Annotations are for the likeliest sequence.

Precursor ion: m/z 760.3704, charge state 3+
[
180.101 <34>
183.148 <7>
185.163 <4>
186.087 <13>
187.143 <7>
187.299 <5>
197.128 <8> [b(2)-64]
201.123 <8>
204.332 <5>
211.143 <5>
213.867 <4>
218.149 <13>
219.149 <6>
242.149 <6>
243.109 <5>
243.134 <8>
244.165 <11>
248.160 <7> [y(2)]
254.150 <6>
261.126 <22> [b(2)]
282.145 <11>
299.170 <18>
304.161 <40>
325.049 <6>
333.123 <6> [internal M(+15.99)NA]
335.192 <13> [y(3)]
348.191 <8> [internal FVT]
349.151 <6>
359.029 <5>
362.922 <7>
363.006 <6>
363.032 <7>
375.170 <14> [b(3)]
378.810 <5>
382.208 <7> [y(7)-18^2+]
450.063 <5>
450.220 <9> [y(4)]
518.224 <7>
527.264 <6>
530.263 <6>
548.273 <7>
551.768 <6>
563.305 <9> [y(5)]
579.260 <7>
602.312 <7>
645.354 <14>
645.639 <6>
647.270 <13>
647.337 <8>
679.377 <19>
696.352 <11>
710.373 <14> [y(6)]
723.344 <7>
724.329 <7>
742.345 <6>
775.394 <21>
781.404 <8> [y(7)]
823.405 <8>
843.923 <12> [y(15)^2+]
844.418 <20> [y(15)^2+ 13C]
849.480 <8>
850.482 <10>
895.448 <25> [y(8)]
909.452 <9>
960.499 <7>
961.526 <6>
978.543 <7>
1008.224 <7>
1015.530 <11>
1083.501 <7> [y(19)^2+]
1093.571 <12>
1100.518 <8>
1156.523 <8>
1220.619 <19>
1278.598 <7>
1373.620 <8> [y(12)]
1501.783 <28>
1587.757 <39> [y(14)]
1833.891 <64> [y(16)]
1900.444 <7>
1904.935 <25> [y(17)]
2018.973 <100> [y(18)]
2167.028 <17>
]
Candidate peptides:
* LM(+15.99)NAFVTIQNDVNAFIDSTK with a sodium ion in place of a proton (+21.982 Da) (unlocalised) | 90%
Protein match: DNA-directed RNA polymerase I subunit RPA190 (RPA190, P10964)
Location: 423-442
Taxon: Saccharomyces cerevisiae
Neutral mass: 2278.089 Da

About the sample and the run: Biological source: Saccharomyces cerevisiae. Sample conditions: material: affinity pull-down eluate. The proteins had been digested by trypsin. MS used: Orbitrap Fusion Lumos. Charge deconvolution was applied to those fragments whose charge was readable.